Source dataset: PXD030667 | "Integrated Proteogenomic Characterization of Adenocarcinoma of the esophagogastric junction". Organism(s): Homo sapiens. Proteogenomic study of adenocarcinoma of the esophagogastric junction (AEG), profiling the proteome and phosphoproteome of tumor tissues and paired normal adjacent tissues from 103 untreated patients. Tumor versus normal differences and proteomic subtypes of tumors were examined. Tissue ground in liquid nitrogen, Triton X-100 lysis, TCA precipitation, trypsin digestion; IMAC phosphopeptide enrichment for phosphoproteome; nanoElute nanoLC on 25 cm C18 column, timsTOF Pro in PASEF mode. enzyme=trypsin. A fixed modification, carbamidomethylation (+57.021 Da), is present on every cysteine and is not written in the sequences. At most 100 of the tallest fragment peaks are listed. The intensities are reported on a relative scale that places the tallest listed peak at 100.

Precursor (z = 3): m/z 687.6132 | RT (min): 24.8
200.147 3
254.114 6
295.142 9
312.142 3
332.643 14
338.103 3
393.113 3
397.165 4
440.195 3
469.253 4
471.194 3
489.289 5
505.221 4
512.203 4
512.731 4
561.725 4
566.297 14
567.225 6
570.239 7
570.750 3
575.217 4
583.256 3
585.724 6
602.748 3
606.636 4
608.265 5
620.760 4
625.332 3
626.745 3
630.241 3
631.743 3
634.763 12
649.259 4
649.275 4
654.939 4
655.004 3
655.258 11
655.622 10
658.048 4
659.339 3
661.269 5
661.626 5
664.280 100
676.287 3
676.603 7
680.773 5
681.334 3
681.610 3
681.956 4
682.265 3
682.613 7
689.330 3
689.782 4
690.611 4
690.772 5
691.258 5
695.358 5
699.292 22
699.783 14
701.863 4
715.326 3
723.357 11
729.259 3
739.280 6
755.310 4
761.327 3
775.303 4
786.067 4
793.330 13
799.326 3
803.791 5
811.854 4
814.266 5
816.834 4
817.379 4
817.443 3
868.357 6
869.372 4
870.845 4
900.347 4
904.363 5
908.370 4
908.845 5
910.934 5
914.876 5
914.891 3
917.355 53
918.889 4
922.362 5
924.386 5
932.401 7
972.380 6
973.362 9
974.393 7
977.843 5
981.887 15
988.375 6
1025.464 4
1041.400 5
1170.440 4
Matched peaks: 664.280 is y(5); 917.355 is y(15)++; 699.292 is b(12)++; 332.643 is y(5)++; 566.297 is y(5)-H3PO4; 793.330 is y(6); 634.763 is b(11)++; 723.357 is b(6); 570.239 is b(10)++; 932.401 is y(16)-H3PO4++; 972.380 is y(16)-H2O++; 868.357 is y(15)-H3PO4++; 567.225 is y(4); 904.363 is y(7)-H2O; 690.772 is b(12)-NH3++; 908.845 is y(15)-NH3++; 803.791 is y(13)++; 922.362 is y(7); 695.358 is y(6)-H3PO4; 620.760 is y(11)-H3PO4++; 811.854 is b(14)++; 397.165 is y(6)++; 512.731 is b(9)++; 775.303 is y(6)-H2O; 575.217 is y(9)-NH3++; 561.725 is b(10)-NH3++; 469.253 is y(4)-H3PO4; 729.259 is y(12)-H2O++; 393.113 is internal-PQS(ph); 681.610 is precursor-H2O+++
Putative IDs:
1. VQNLMHGDEDEEPQS(ph)PR, 99%
Mods: phosphorylation on S15; Formula: C80H126N25O35PS; Precursor error: -6.2 ppm; Intensity explained: 51%; Cleavages seen: 9 of 16; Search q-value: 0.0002; Observed mass: 2059.818 Da; Peptide ends: one end was not made by the enzyme; Order taken from the database: V1-Q2, N3-L4, M5-H6, G7-E9, S15-R17